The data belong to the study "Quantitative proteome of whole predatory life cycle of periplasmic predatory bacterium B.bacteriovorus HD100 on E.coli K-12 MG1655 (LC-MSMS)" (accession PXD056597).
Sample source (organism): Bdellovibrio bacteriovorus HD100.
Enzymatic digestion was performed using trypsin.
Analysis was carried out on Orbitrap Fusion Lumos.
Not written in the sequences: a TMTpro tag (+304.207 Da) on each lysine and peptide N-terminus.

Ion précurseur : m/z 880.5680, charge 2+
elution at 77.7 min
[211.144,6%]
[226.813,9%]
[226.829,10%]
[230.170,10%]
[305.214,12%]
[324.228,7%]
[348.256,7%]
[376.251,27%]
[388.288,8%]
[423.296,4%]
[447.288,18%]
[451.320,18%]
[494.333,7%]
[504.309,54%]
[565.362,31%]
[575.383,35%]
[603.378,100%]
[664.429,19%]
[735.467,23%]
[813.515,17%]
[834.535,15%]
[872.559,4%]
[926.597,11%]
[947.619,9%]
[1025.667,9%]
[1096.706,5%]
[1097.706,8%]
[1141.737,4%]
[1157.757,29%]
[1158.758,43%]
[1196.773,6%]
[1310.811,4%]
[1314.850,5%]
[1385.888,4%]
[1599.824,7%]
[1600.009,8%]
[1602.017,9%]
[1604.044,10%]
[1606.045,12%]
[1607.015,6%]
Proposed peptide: AAGVPIIVAVNK, probability 0.99
Modifications: only the fixed ones; Share of listed intensity explained: 74%; Bonds covered: 10 of 11; Species: Bdellovibrio bacteriovorus; Order taken from the database: P5-I6
Interpreted peaks: b4 603.378 | b3 504.309 | a4 575.383 | y2 565.362 | y8 1157.757 | b1 376.251 | y4 735.467 | y3 664.429 | y1 451.320 | b2 447.288 | b6 813.515 | y5 834.535 | tag ion 305.214 | b7 926.597 | b8 1025.667 | y6 947.619 | internal PII 324.228 | internal PIIVA 494.333 | a1 348.256 | internal PI 211.144 | b9 1096.706 | internal VPII 423.296